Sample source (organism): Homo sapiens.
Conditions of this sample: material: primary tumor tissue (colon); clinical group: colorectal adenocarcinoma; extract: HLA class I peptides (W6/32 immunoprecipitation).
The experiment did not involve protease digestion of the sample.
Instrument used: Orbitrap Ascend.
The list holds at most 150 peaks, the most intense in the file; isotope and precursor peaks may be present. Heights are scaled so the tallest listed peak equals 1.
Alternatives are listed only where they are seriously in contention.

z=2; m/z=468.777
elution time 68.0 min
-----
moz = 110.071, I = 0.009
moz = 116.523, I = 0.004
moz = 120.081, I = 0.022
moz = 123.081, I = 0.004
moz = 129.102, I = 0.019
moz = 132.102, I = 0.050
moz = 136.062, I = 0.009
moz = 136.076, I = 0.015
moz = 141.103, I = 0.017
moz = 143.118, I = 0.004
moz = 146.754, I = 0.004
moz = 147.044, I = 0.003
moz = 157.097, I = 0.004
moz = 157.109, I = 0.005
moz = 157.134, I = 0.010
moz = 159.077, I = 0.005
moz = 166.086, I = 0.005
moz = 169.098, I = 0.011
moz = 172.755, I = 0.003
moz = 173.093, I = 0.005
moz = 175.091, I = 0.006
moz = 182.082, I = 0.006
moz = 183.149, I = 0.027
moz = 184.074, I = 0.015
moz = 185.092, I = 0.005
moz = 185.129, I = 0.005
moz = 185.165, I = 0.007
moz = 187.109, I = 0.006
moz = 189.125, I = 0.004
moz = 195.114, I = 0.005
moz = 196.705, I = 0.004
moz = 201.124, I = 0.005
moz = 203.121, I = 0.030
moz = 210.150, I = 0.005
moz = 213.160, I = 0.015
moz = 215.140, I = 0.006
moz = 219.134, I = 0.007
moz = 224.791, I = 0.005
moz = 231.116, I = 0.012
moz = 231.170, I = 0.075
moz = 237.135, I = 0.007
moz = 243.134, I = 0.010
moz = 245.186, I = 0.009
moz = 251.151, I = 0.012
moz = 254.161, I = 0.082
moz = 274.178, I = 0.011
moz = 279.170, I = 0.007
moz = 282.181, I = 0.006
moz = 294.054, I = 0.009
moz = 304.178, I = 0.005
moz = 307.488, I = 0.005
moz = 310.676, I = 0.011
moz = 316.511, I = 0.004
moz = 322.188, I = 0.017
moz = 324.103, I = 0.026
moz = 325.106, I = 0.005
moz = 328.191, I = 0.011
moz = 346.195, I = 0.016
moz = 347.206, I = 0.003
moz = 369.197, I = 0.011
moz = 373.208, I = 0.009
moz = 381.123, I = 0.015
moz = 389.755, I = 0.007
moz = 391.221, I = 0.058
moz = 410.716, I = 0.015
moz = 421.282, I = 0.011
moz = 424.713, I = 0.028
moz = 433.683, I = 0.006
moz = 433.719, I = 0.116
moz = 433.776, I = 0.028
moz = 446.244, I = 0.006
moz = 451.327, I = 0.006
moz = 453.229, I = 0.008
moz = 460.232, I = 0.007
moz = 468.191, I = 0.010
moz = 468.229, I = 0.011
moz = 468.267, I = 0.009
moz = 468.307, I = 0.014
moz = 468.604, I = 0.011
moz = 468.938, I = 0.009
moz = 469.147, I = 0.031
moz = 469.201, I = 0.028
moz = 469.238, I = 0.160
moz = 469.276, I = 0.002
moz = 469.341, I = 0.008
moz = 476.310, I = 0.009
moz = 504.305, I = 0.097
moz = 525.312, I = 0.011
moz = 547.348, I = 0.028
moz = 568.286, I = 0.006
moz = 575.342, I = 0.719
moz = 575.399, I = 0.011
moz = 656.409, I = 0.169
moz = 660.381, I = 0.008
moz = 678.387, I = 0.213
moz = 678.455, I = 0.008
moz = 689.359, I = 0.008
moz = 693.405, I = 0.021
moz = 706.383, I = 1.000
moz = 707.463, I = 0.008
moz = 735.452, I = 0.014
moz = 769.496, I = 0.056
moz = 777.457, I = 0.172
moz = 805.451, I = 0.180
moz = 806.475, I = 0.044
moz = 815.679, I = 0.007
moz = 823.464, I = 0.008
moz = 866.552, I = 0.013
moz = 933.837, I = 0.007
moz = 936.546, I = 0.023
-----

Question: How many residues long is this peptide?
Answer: It has 8 residues.

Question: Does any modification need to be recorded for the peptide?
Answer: Nope.

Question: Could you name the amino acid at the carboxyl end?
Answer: L/I = leucine or isoleucine.

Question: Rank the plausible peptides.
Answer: RPHLAMVL
Conf.: 99%
Not ruled out: n/a

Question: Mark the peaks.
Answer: 110.07 Imm-H, 132.10 y1, 157.13 LA-28 internal, 185.13 LA internal, 203.12 MV-28 internal, 213.16 y2-18, 231.12 MV internal, 231.17 y2, 237.14 b2-17, 251.15 HL internal, 254.16 b2, 279.17 b5-18^2+, 322.19 HLA internal, 373.21 b3-18, 391.22 b3, 453.23 HLAM internal, 476.31 a4, 504.31 b4, 547.35 a5, 575.34 b5, 678.39 a6, 689.36 b6-17, 706.38 b6, 777.46 a7, 805.45 b7, 936.55 parent

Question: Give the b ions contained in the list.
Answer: b2, b3, b4, b5, b6 and b7.

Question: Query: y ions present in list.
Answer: y1 and y2.

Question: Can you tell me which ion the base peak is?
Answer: That peak, m/z 706.383, is b6: the first 6 residues (RPHLAM), charge 1+.

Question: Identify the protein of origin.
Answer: Protein transport protein Sec16A (SEC16A, O15027), residues 1702 to 1709.